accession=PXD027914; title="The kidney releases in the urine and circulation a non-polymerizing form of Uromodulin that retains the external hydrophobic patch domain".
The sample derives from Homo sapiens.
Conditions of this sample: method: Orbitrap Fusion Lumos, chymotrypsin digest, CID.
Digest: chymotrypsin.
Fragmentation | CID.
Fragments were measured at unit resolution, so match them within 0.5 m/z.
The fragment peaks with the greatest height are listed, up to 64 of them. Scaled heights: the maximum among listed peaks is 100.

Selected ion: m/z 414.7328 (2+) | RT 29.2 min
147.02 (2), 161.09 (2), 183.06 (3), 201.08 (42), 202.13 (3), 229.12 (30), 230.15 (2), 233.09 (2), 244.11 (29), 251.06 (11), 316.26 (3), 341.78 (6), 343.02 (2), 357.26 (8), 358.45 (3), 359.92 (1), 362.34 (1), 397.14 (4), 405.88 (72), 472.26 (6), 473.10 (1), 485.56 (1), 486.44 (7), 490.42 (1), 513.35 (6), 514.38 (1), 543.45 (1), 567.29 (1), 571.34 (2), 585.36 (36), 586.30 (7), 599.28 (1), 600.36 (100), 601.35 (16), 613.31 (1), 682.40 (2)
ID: DLSRLPQ [strong, 90%]
Mods: none
Monoisotopic mass: 827.4501 Da
Precursor mass error: +1.1 ppm
Matched intensity: 88%
Bonds covered: 5 of 6
Precursor neutral mass: 827.451 Da
Annotation: 201.08: a2, 229.12: b2, 244.11: y2, 316.26: b3, 341.78: b6²⁺, 357.26: y3, 405.88: precursor-H2O²⁺, 472.26: b4, 473.10: b4+i, 513.35: y4, 514.38: y4+i, 585.36: b5, 586.30: b5+i, 600.36: y5, 601.35: y5+i, 682.40: b6